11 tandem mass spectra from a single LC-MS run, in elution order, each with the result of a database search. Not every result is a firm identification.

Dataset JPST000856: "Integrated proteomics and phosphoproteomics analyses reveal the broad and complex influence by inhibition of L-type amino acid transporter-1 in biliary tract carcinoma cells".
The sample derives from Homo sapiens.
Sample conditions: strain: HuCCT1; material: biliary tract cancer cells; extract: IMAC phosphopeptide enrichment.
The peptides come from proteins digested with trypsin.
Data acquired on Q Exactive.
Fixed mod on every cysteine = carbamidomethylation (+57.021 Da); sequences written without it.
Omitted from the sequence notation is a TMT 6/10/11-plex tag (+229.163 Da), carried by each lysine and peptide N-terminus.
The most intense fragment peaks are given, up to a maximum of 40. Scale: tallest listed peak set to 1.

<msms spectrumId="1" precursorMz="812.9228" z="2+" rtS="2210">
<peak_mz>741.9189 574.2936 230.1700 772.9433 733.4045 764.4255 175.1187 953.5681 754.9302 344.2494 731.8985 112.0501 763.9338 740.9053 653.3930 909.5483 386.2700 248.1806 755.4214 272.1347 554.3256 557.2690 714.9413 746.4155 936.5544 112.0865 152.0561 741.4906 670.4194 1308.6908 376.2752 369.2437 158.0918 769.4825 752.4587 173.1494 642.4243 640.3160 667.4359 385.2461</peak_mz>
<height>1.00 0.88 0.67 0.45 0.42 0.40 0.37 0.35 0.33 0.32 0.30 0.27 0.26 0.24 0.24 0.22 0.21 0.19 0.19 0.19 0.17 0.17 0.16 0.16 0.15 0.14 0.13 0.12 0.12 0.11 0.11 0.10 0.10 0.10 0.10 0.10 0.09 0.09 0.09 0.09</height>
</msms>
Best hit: RANVVTT[+79.9663]PSTNR - fairly high, 85%
Formula: C61[13C]4H115N21[15N]O24P; Precursor mass error: +0.8 ppm; Intensity explained: 43%; Protein match: Ankyrin repeat and KH domain-containing protein 1 (ANKHD1, Q8IWZ3)
Explained peaks: 112.09 -> Imm-R-NH3; 158.09 -> y1-NH3; 175.12 -> y1; 230.17 -> tag ion; 272.13 -> y2-NH3; 386.27 -> b1; 554.33 -> b3-NH3; 557.27 -> y5-NH3; 574.29 -> y5; 642.42 -> a4; 653.39 -> b4-NH3; 670.42 -> b4; 741.49 -> a5; 752.46 -> b5-NH3; 763.93 -> precursor-H3PO4++; 769.48 -> b5; 953.57 -> b7-H3PO4

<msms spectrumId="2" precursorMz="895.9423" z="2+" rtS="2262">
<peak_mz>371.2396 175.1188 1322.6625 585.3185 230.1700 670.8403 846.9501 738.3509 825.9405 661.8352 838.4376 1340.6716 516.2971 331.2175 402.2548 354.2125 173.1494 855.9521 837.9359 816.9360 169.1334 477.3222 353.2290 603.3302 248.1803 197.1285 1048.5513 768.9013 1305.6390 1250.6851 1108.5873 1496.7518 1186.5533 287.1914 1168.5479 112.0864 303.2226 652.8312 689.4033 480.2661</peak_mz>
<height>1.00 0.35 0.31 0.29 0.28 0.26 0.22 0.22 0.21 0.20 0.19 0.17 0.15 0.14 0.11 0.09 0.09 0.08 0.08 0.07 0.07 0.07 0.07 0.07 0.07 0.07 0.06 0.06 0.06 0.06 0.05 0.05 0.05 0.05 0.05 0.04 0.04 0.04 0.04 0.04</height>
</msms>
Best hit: TANS[+79.9663]PGSGARPDPVR - low, 55% / TANSPGS[+79.9663]GARPDPVR - low, 45%
The fragments leave the site open.
Protein match: Probable ATP-dependent RNA helicase DDX10 (DDX10, Q13206)
Explained peaks (first sequence): 112.09 -> Imm-R-NH3; 169.13 -> int PV-CO; 175.12 -> y1; 197.13 -> int PV; 230.17 -> tag ion; 303.22 -> a1; 331.22 -> b1; 353.23 -> y3-H2O; 354.21 -> y3-NH3; 371.24 -> y3; 402.25 -> b2; 516.30 -> b3; 585.32 -> b4-H3PO4; 661.84 -> b12-H3PO4++; 846.95 -> precursor-H3PO4++; 1108.59 -> y11; 1322.66 -> b12-H3PO4

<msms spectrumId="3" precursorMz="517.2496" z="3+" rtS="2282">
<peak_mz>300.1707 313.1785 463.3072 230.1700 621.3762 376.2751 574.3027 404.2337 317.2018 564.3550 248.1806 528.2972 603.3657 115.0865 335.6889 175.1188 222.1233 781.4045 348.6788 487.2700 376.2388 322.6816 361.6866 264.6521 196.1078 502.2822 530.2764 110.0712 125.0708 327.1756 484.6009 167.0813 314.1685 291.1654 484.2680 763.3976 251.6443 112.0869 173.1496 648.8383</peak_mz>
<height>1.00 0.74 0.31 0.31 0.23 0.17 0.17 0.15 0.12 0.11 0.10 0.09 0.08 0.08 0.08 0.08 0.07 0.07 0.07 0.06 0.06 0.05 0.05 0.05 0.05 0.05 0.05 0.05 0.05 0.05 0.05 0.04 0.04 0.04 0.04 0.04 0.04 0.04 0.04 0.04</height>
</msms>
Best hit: SSTS[+79.9663]PCGTSK - medium, 70% / SST[+79.9663]SPCGTSK - very low, 25%
The fragments leave the site open.
Protein match: Nuclear receptor corepressor 1 (NCOR1, O75376)
Explained peaks (first sequence): 230.17 -> tag ion; 317.20 -> b1; 376.24 -> a2; 376.28 -> y1; 404.23 -> b2; 463.31 -> y2; 487.27 -> b3-H2O; 564.36 -> y3; 574.30 -> b4-H3PO4; 603.37 -> y4-H2O; 621.38 -> y4; 763.40 -> y5-H2O; 781.40 -> y5

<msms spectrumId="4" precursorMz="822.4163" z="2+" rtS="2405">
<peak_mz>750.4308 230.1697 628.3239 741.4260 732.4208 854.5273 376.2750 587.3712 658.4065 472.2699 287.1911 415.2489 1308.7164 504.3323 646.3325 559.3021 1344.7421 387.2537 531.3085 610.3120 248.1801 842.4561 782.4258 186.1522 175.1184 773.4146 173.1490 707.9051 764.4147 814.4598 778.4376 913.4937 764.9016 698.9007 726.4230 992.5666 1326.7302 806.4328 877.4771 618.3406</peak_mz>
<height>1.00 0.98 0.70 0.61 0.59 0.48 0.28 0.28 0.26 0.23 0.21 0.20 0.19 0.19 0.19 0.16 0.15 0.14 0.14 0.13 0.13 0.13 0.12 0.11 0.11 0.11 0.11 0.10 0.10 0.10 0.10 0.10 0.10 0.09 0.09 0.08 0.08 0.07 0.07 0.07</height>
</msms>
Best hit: GQGSS[+79.9663]PVAM[+15.9949]QK - high, 98%
Formula: C60[13C]8H117N16[15N]2O24PS; Precursor mass error: +1.5 ppm; Intensity explained: 47%; Protein match: Vinculin (VCL, P18206)
Explained peaks: 230.17 -> tag ion; 287.19 -> b1; 376.28 -> y1; 387.25 -> a2; 415.25 -> b2; 472.27 -> b3; 504.33 -> y2; 531.31 -> a4; 559.30 -> b4; 587.37 -> y3-CH4SO; 628.32 -> b5-H3PO4; 658.41 -> y4-CH4SO; 854.53 -> y6-CH4SO

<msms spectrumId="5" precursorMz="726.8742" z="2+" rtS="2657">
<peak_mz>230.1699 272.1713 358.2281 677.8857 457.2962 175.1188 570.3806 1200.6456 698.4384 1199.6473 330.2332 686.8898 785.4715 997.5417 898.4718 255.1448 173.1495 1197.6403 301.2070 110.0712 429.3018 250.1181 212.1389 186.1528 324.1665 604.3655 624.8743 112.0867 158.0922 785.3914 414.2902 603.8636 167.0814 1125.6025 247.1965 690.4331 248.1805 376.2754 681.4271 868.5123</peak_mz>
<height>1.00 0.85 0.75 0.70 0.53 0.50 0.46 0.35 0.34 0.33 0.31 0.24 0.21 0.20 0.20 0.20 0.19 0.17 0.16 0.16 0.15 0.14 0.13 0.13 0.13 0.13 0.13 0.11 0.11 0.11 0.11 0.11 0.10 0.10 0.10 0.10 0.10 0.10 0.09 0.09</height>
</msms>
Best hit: QVLQSTQS[+79.9663]PR - fairly high, 90% / QVLQST[+79.9663]QSPR - very low, 10%
The fragments leave the site open.
Formula: C55[13C]4H103N17[15N]O22P; Precursor mass error: +0.1 ppm; Intensity explained: 67%; Protein match: PALM2-AKAP2 fusion protein (PALM2AKAP2, Q9Y2D5)
Explained peaks (first sequence): 112.09 -> Imm-R-NH3; 158.09 -> y1-NH3; 175.12 -> y1; 230.17 -> tag ion; 255.14 -> y2-NH3; 272.17 -> y2; 330.23 -> a1; 358.23 -> b1; 429.30 -> a2; 457.30 -> b2; 570.38 -> b3; 677.89 -> precursor-H3PO4++; 698.44 -> b4; 785.39 -> y7-H3PO4; 785.47 -> b5; 868.51 -> b6-H2O; 898.47 -> y8-H3PO4; 997.54 -> b7-NH3

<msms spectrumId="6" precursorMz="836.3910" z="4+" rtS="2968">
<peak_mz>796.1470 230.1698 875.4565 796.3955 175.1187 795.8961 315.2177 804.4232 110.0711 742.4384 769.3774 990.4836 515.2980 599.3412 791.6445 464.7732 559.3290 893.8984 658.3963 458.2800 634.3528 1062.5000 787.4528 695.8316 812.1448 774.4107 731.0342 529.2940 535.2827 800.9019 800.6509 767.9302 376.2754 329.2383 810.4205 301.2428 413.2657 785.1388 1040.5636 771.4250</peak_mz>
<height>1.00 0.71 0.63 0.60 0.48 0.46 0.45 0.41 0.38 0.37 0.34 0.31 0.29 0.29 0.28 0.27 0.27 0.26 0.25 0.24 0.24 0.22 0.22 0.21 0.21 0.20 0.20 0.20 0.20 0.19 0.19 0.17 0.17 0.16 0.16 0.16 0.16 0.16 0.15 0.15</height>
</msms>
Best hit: VETVNREPLTM[+15.9949]HSDREDDTAS[+79.9663]VSTATR - fairly high, 95%
Formula: C129[13C]4H222N40[15N]O55PS; Precursor mass error: -1.5 ppm; Intensity explained: 42%; Protein match: Kin of IRRE-like protein 1 (KIRREL1, Q96J84)
Explained peaks: 110.07 -> Imm-H; 175.12 -> y1; 230.17 -> tag ion; 301.24 -> a1; 329.24 -> b1; 458.28 -> b2; 464.77 -> b6++; 529.29 -> b7++; 535.28 -> y5; 559.33 -> b3; 634.35 -> y6; 658.40 -> b4; 695.83 -> y13-H3PO4++; 774.41 -> y8-H3PO4; 875.46 -> y9-H3PO4; 990.48 -> y10-H3PO4; 1040.56 -> b7-NH3

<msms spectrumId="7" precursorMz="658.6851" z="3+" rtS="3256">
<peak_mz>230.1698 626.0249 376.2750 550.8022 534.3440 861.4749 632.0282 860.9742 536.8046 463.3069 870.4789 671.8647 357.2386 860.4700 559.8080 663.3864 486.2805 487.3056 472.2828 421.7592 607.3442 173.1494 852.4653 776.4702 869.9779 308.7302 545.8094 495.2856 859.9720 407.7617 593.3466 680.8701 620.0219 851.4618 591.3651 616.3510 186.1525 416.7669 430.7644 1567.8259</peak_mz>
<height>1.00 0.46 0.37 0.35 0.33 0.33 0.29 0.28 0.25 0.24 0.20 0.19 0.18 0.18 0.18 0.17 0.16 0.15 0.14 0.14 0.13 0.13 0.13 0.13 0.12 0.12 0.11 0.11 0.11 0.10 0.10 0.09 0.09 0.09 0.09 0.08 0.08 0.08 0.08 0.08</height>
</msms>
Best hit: GKS[+79.9663]EEELEASK - high, 99%
Formula: C73[13C]12H144N16[15N]3O31P; Precursor mass error: +0.4 ppm; Intensity explained: 51%; Protein match: [F-actin]-monooxygenase MICAL3 (MICAL3, Q7RTP6)
Explained peaks: 230.17 -> tag ion; 357.24 -> b3-H3PO4++; 376.28 -> y1; 421.76 -> b4-H3PO4++; 463.31 -> y2; 486.28 -> b5-H3PO4++; 534.34 -> y3; 550.80 -> b6-H3PO4++; 607.34 -> b7-H3PO4++; 626.02 -> precursor-H3PO4+++; 663.39 -> y4; 671.86 -> b8-H3PO4++; 776.47 -> y5

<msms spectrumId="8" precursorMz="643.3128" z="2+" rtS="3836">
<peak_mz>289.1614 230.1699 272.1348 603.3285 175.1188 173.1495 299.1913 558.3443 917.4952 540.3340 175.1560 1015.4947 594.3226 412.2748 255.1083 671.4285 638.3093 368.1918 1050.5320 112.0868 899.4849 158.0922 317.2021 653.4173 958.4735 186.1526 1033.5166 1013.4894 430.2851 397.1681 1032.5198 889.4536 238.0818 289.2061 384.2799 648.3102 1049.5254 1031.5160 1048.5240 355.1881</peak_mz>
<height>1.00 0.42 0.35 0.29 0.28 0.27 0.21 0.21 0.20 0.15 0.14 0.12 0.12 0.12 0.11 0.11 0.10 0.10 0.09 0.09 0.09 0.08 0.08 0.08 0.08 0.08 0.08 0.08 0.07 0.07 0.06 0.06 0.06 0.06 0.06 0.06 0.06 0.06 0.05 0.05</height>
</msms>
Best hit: S[+79.9663]LQLMDNR - high, 99%
Formula: C47[13C]4H90N14[15N]O19PS; Precursor mass error: +0.8 ppm; Intensity explained: 52%; Protein match: Dedicator of cytokinesis protein 5 (DOCK5, Q9H7D0)
Explained peaks: 112.09 -> Imm-R-NH3; 158.09 -> y1-NH3; 175.12 -> y1; 230.17 -> tag ion; 272.13 -> y2-NH3; 289.16 -> y2; 397.17 -> b1; 412.27 -> b2-H3PO4; 540.33 -> b3-H3PO4; 594.32 -> precursor-H3PO4++; 638.31 -> b3; 648.31 -> y5; 653.42 -> b4-H3PO4; 889.45 -> y7; 899.48 -> b6-H3PO4

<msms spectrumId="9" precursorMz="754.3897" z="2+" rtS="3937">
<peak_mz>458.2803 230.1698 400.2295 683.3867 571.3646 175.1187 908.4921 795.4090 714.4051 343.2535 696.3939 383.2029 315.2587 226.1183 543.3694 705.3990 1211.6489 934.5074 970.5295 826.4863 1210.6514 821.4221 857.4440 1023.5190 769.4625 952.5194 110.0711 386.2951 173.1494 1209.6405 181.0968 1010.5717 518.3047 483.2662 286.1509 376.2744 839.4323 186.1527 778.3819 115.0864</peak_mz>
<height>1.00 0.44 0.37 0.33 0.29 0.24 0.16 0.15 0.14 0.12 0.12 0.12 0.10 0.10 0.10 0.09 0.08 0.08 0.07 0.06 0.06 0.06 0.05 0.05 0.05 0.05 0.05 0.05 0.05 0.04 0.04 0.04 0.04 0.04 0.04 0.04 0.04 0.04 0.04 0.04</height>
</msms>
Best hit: LDIPTGTT[+79.9663]PQR - high, 98%
Formula: C59[13C]4H108N16[15N]O23P; Precursor mass error: +0.2 ppm; Intensity explained: 65%; Protein match: Kinesin-like protein KIF11 (KIF11, P52732)
Explained peaks: 175.12 -> y1; 226.12 -> int PQ; 230.17 -> tag ion; 286.15 -> y2-NH3; 315.26 -> a1; 343.25 -> b1; 383.20 -> y3-NH3; 400.23 -> y3; 458.28 -> b2; 483.27 -> y4-H3PO4; 543.37 -> a3; 571.36 -> b3; 705.40 -> precursor-H3PO4++; 769.46 -> b5; 826.49 -> b6; 839.43 -> y8-H3PO4; 952.52 -> y9-H3PO4; 1010.57 -> b8-H3PO4

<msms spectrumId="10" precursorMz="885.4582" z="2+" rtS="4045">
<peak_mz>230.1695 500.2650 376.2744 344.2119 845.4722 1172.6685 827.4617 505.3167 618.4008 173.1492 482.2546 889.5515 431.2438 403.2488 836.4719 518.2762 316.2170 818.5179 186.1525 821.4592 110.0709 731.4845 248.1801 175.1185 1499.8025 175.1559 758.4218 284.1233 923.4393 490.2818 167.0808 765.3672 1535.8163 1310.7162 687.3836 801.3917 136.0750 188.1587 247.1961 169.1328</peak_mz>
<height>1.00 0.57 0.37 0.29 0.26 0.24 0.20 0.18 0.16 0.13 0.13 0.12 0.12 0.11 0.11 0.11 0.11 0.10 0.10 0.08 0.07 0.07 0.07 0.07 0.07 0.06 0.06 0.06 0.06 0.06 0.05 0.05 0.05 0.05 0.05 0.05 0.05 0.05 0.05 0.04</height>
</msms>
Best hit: NSS[+79.9663]PGEASLLEK - high, 99%
Formula: C67[13C]8H127N16[15N]2O28P; Precursor mass error: +0.3 ppm; Intensity explained: 64%; Protein match: Nucleolar protein 8 (NOL8, Q76FK4)
Explained peaks: 230.17 -> tag ion; 284.12 -> int PGE; 316.22 -> a1; 344.21 -> b1; 376.27 -> y1; 403.25 -> a2; 431.24 -> b2; 500.27 -> b3-H3PO4; 505.32 -> y2; 618.40 -> y3; 731.48 -> y4; 818.52 -> y5; 836.47 -> precursor-H3PO4++; 889.55 -> y6; 1172.67 -> y9

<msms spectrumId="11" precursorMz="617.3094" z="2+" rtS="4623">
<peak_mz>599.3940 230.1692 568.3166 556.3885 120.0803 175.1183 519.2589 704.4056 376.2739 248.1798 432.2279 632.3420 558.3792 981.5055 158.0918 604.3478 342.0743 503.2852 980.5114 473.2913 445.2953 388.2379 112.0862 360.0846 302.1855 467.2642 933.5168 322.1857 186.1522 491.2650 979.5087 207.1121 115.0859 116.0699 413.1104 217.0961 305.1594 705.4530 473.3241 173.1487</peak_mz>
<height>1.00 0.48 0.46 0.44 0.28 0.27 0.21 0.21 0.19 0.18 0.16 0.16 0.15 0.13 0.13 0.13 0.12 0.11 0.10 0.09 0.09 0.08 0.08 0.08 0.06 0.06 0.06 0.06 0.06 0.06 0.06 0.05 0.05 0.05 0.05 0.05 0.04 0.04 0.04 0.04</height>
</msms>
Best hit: SDSLLS[+79.9663]FR - high, 99%
Formula: C48[13C]4H86N12[15N]O19P; Precursor mass error: +3.0 ppm; Intensity explained: 44%; Protein match: Cdc42 effector protein 1 (CDC42EP1, Q00587)
Explained peaks: 112.09 -> Imm-R-NH3; 120.08 -> Imm-F; 158.09 -> y1-NH3; 175.12 -> y1; 230.17 -> tag ion; 305.16 -> y2-NH3; 322.19 -> y2; 432.23 -> b2; 491.27 -> a3; 519.26 -> b3; 568.32 -> precursor-H3PO4++; 604.35 -> a4; 632.34 -> b4; 704.41 -> y6-H3PO4